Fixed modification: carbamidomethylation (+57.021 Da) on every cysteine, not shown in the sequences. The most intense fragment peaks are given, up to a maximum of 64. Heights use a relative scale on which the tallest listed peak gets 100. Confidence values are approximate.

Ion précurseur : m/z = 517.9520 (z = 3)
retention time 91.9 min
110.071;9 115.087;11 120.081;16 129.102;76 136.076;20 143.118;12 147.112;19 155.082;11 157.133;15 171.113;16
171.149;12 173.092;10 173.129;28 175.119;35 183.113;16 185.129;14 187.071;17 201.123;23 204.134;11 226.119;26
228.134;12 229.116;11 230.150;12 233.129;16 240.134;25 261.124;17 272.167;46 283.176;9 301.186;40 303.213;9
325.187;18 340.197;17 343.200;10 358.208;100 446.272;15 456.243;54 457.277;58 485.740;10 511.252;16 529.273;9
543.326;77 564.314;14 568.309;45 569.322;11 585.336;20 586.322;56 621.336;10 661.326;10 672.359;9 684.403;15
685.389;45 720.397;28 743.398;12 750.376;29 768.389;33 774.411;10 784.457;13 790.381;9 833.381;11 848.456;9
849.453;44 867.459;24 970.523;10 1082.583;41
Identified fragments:
y(1)	147.112
y(2)	204.134
y(3)	301.186
y(4)	358.208
y(5)	457.277
y(6)	586.322
y(7)	685.389
y(7)++	343.200
y(8)	784.457
y(10)	970.523
b(7)	768.389
b(8)	867.459
y(1)-H2O	129.102
y(3)-H2O	283.176
y(4)-H2O	340.197
b(2)-H2O	240.134
b(4)-H2O++	233.129
b(5)-H2O	564.314
b(6)-H2O	621.336
b(7)-H2O	750.376
b(8)-H2O	849.453
a(2)	230.150
PQV internal	325.187
PQVGE internal	511.252
Sequence: EKPQVGEVVQ[+0.9840]VGPGK (confidence 0.98)
PTMs: deamidation on Q10; Chemical formula: C68H114N18O23; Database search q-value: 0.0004; Order taken from the database: E1-V5, G6-E7

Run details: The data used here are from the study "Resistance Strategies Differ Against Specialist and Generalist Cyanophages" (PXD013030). The protein sample was treated with trypsin for digestion. Acquired on Q Exactive with HCD.